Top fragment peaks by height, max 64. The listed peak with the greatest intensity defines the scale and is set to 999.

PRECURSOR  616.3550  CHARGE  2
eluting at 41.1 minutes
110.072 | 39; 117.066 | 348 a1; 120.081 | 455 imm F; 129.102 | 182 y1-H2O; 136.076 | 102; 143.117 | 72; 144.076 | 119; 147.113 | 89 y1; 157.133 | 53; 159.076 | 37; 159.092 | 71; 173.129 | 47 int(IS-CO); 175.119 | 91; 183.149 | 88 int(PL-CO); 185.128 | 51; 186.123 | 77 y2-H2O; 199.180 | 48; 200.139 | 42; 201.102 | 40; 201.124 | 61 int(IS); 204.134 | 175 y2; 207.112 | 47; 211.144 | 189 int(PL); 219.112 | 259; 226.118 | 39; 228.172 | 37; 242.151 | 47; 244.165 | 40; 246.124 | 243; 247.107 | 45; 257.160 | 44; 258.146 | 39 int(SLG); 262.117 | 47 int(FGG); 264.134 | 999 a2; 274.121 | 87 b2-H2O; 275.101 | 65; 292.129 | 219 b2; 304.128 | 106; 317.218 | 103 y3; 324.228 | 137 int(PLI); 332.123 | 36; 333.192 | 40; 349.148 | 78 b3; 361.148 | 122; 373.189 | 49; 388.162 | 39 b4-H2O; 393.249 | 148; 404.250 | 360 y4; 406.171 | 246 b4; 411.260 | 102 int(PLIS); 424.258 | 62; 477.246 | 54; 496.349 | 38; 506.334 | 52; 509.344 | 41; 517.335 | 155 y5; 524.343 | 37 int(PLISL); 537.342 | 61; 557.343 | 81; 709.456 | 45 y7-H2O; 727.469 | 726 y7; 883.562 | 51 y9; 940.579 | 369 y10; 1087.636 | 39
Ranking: {"(+57.02)-SFGGVPLISLGK": 0.65}
Measured neutral mass: 1230.695 Da

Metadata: Species of origin: Equus caballus. Experimental condition: material: embryo (conceptus). Digestion of the proteins employed trypsin. These are HCD spectra acquired on Q Exactive HF.